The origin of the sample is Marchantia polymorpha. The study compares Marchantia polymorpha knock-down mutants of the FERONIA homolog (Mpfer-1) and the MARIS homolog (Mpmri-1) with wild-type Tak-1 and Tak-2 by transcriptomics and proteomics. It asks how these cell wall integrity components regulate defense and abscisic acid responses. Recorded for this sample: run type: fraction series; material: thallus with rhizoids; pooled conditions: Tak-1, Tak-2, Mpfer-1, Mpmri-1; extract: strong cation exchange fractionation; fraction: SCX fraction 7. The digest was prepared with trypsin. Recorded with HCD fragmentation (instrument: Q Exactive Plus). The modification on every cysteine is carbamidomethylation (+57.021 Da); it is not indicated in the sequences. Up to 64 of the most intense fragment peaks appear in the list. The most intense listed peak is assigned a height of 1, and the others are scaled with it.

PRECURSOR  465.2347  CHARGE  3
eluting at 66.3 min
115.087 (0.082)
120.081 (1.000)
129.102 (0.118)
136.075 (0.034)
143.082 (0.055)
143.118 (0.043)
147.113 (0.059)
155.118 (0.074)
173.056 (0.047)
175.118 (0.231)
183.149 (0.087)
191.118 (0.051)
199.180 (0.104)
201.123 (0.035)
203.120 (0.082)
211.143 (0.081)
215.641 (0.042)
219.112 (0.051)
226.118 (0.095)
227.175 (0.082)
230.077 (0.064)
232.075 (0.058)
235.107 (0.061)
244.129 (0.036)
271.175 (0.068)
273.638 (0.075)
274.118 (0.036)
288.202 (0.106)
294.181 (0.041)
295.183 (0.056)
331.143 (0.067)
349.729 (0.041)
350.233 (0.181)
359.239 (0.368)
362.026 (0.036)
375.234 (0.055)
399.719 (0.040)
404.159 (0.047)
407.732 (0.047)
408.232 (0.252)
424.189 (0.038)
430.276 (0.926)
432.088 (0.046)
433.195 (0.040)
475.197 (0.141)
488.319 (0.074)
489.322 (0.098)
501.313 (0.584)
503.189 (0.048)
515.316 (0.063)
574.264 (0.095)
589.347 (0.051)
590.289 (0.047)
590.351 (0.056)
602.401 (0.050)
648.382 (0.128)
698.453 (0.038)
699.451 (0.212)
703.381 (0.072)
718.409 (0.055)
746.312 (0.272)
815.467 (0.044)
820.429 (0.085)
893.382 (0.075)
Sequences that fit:
1) DKCAVGDFAAAIR [near certain]
Formula: C59H96N18O19S; Calculated monoisotopic mass: 1392.6820 Da; Explained intensity: 63%; Precursor neutral mass: 1392.682 Da; Residues whose order the peaks leave open: D1-K2, G6-D7
Marked peaks:
120.081: Imm-F
430.276: y4
501.313: y5
359.239: y3
746.312: b7
175.118: y1
475.197: b4
648.382: y6
288.202: y2
574.264: b5
226.118: b2-H2O
820.429: y8
115.087: internal-AA-CO
893.382: b8
271.175: y2-NH3
331.143: internal-CAV
232.075: internal-CA
143.082: internal-AA
191.118: internal-FA-CO
219.112: internal-FA
404.159: b3
173.056: internal-GD
215.641: y4^2
244.129: b2